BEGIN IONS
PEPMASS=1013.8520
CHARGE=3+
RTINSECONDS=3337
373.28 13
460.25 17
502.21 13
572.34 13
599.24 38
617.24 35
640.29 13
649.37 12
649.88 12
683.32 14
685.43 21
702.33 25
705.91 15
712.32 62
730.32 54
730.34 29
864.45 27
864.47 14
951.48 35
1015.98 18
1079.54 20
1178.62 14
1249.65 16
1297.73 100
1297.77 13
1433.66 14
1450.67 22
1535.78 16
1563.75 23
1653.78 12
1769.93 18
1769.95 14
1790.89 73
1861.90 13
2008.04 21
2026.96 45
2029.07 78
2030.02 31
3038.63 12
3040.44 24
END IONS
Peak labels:
ion	m/z
y4	460.25
b5	572.34
b6	685.43
y7	864.45
y8	951.48
y9	1079.54
y10	1178.62
y11	1249.65
b13-NH3	1433.66
b13	1450.67
b14	1563.75
b16	1790.89
b17	1861.90
Sequence: LPFTIIQNM(+15.99)GGM(+15.99)DINLAVQSYQLNQAK, 90%
Elemental formula: C133H215N35O42S2 | Calculated mass: 3038.5205 Da | Cleavages seen: 10 of 26 | Taxon: Chryseobacterium nematophagum | Precursor neutral mass: 3038.534 Da | Residues whose order the peaks leave open: L1-I5, Q7-D13, N15-L16, Y21-L23, N24-K27

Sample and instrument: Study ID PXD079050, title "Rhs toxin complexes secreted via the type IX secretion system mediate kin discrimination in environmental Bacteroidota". The sample was taken from Chryseobacterium nematophagum. Sample conditions: material: culture supernatant (secreted proteins); time: overnight culture; extract: TCA precipitation. Proteolysis: trypsin. Source instrument: timsTOF HT.